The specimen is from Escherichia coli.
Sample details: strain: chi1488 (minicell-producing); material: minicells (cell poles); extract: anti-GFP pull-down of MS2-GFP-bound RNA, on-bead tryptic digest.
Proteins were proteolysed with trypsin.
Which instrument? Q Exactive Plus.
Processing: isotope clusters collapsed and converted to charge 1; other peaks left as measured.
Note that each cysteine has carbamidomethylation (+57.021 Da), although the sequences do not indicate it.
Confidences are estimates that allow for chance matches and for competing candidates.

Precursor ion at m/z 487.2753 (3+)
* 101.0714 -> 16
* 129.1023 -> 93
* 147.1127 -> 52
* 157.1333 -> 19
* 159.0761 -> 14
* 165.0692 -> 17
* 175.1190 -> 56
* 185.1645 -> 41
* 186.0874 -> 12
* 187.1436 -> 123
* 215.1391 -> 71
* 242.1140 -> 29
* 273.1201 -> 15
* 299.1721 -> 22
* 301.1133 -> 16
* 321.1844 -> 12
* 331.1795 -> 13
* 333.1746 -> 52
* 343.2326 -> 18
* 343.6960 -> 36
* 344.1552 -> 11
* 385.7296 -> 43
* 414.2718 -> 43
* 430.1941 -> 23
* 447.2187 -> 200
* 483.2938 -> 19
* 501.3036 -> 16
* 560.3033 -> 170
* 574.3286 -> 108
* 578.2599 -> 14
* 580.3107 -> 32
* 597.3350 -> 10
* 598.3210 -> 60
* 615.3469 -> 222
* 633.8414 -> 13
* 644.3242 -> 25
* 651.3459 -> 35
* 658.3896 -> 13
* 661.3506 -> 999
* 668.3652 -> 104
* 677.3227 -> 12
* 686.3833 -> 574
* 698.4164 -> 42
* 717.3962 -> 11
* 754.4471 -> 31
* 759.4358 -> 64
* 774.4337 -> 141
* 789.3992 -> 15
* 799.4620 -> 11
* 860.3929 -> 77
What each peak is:
y(6) 661.3506
b(7) 686.3833
b(6) 615.3469
y(4) 447.2187
y(5) 560.3033
y(7) 774.4337
int. TI-CO 187.1436
b(7)-H2O 668.3652
y(1)-H2O 129.1023
int. TI 215.1391
b(6)-NH3 598.3210
y(1) 147.1127
y(3) 333.1746
b(4) 414.2718
b(7) 2+ 343.6960
y(6)-NH3 644.3242
y(4)-NH3 430.1941
b(6)-H2O 2+ 299.1721
b(5)-H2O 483.2938
b(3) 343.2326
int. NGE 301.1133
b(5) 501.3036
int. ASN 273.1201
int. AS 159.0761
y(6) 2+ 331.1795
a(7) 658.3896
int. NA 186.0874
b(8) 799.4620
int. ASNA 344.1552
b(6)-H2O 597.3350
Possible peptides:
1. KTIASNAITINGEK (99%)
Chemical formula: C62H110N18O22; Error: -0.1 ppm; Share of listed intensity explained: 82%; Backbone bonds with an ion: 10 of 13; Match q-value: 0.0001; Source protein: Tyrosine--tRNA ligase (tyrS, P0AGK0); Protein positions: 377-390; Measured neutral mass: 1458.804 Da; Residues the ladder does not order: K1-I3, G12-E13